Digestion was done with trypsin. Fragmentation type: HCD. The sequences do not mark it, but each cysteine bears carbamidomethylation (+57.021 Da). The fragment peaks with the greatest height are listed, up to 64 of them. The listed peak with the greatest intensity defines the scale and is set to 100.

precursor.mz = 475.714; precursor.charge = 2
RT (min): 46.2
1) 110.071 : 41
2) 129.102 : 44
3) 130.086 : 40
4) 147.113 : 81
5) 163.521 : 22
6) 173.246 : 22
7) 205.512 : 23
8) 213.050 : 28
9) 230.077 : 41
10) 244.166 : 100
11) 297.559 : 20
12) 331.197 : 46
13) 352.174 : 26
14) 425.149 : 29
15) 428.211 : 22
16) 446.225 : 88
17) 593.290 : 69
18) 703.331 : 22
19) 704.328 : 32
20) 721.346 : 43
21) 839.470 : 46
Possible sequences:
#1 DNQFDSPK | 99%
Modifications: none
Chemical formula: C40H59N11O16
Theoretical neutral mass: 949.4141 Da
Matched intensity: 75%
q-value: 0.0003
Neutral mass: 949.413 Da
Order not shown by the fragments: D1-N2
Labelled peaks:
ion	m/z
y1-H2O	129.102
y1-NH3	130.086
y1	147.113
b2-NH3	213.050
b2	230.077
y2	244.166
y3	331.197
y6-H2O^2	352.174
y4-H2O	428.211
y4	446.225
y5	593.290
y6-NH3	704.328
y6	721.346